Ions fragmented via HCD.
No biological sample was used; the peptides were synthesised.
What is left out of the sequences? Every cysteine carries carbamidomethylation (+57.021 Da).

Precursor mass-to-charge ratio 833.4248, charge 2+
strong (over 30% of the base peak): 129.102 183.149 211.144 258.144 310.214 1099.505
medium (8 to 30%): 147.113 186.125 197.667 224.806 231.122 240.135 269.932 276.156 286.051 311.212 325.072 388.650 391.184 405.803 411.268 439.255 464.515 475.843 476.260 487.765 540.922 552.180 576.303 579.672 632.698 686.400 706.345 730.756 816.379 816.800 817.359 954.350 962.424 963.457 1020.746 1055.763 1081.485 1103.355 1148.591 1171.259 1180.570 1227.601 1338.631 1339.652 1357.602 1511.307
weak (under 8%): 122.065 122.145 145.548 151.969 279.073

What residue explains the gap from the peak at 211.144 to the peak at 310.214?
For a gap of 99.070, the match is valine (V), with residue mass 99.068.

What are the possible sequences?
PIVEKHEQEGKDEK - 0.99

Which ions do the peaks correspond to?
183.15 = a2, 211.14 = b2, 129.10 = y1-18, 310.21 = b3, 1099.51 = y9, 258.14 = y2-18, 276.16 = y2, 686.40 = b6-18, 391.18 = y3, 576.30 = y5, 816.38 = y7-17, 439.26 = b4, 1227.60 = y10, 147.11 = y1, 1081.49 = y9-18, 186.13 = internal GK, 1338.63 = y11-18